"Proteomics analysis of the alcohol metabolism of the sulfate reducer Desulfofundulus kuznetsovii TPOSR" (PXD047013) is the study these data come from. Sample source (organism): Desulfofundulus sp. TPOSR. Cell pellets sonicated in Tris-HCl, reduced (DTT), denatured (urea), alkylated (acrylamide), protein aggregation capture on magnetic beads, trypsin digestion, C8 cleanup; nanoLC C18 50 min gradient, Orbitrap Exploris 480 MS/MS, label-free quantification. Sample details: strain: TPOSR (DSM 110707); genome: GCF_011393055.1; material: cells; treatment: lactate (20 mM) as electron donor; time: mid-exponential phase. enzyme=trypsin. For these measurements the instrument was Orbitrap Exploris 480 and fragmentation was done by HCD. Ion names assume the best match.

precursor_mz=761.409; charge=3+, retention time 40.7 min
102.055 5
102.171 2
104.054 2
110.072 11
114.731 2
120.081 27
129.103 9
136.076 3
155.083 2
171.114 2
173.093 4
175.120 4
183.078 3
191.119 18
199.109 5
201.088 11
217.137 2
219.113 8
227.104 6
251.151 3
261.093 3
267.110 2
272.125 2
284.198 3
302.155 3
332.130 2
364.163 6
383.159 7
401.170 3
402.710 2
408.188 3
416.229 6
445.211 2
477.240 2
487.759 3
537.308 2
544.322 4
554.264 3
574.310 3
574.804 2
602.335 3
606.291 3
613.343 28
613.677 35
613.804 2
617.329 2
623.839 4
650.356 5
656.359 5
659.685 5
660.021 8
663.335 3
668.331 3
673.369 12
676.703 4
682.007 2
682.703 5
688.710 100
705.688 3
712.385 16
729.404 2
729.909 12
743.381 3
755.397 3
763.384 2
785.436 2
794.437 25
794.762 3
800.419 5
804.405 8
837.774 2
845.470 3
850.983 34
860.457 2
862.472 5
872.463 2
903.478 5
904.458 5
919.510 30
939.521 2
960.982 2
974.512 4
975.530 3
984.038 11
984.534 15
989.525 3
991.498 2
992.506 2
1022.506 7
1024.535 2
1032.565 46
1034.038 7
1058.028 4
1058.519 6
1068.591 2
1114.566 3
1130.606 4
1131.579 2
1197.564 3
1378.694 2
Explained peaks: none
Likeliest peptide: unassigned